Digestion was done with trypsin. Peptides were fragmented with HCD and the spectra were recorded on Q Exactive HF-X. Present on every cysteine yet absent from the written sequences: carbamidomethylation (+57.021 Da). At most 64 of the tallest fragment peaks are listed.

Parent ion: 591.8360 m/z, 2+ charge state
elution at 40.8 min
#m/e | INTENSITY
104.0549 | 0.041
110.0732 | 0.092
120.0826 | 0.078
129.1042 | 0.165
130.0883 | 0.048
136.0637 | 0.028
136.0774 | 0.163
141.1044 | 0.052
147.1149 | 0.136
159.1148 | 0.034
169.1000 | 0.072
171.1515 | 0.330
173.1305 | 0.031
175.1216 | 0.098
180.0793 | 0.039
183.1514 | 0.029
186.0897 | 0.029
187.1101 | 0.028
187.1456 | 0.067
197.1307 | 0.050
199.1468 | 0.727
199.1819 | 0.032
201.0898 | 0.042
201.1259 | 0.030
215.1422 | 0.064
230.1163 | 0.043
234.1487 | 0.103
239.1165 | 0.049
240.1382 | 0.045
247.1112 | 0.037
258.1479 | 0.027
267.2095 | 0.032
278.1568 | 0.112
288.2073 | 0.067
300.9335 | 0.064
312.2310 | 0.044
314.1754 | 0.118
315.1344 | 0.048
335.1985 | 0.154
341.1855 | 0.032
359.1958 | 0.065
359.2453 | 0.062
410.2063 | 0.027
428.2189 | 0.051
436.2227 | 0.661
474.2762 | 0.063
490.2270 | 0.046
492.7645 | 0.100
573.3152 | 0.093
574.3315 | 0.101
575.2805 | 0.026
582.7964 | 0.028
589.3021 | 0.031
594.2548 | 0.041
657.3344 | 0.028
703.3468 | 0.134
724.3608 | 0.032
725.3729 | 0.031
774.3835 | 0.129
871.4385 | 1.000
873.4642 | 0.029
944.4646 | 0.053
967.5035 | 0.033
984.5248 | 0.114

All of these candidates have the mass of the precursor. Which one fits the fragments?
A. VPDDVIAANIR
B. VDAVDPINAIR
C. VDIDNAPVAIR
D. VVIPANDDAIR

D: VVIPANDDAIR.

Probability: 0.99
Fragment matches:
- int. PA-CO, 141.1044
- int. PA, 169.1000
- a(2), 171.1515
- y(1), 175.1216
- int. AN, 186.0897
- b(2), 199.1468
- y(2), 288.2073
- b(3), 312.2310
- y(3), 359.2453
- y(8)(2+), 436.2227
- y(4), 474.2762
- y(9)(2+), 492.7645
- y(5), 589.3021
- y(6), 703.3468
- y(7), 774.3835
- y(8), 871.4385
- y(9)-NH3, 967.5035
- y(9), 984.5248